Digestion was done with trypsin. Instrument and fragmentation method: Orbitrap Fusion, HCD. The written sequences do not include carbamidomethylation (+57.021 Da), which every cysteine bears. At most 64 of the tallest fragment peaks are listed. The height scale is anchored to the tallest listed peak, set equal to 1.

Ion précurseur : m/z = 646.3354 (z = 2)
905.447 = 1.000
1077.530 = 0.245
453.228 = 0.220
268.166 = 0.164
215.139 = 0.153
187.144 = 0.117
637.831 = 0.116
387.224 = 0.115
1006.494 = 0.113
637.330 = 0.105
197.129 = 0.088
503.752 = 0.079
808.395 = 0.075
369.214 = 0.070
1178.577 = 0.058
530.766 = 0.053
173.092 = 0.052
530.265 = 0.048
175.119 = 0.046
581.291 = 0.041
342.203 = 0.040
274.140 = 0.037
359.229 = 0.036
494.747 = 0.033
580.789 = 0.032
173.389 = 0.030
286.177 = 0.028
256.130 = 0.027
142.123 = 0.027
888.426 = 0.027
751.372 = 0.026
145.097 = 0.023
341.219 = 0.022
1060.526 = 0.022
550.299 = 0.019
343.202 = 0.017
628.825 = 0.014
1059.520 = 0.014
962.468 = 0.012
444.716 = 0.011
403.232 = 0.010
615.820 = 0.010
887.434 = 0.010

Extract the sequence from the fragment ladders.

From precursor m/z 646.3354 and charge 2+, the neutral mass comes to 1290.656 Da.

Here is the y series, read from the C-terminus and starting from water plus a proton (19.018):
y1 175.119: +156.101 = R
y3 403.232: +228.113 = tentatively D + L/I, or E + V, or M + P, order unknown
y4 550.299: +147.067 = F
y5 637.330: +87.031 = S
y6 751.372: +114.042 = N
y7 808.395: +57.023 = G
y8 905.447: +97.052 = P
y9 1006.494: +101.047 = T
y10 1077.530: +71.036 = A
y11 1178.577: +101.047 = T
From the final y ion to the whole peptide (MH+): 113.09 = L/I

Reading from the N-terminal end, the b series starts at a proton (1.007):
b2 215.139: +214.132 = tentatively L/I + T, order unknown
b3 286.177: +71.038 = A
b4 387.224: +101.047 = T

What the steps support is LTATPGNSF(228.113 Da)R; they leave the rest open. Leu and Ile weigh the same, so both are written L.

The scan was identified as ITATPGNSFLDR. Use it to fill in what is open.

228.113 Da is LD, whose residues add up to 228.111.
Total: 1290.657 Da calculated, 1290.656 Da from the precursor.

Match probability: 0.99
Peak assignments: 175.119: y1+ | 403.232: y3+ | 550.299: y4+ | 637.330: y5+ | 751.372: y6+ | 808.395: y7+ | 905.447: y8+ | 453.228: y8++ | 1006.494: y9+ | 503.752: y9++ | 1077.530: y10+ | 1178.577: y11+ | 215.139: b2+ | 286.177: b3+ | 387.224: b4+ | 887.434: y8-H2O+ | 888.426: y8-NH3+ | 444.716: y8-NH3++ | 494.747: y9-H2O++ | 1059.520: y10-H2O+ | 530.265: y10-H2O++ | 580.789: y11-H2O++ | 197.129: b2-H2O+ | 268.166: b3-H2O+ | 369.214: b4-H2O+ | 187.144: a2+ | 359.229: a4+ | 145.097: internal-TA-CO | 173.092: internal-TA | 256.130: internal-TPG | 274.140: internal-TAT | 530.766: y10-H2O++ M+1 | 581.291: y11-H2O++ M+1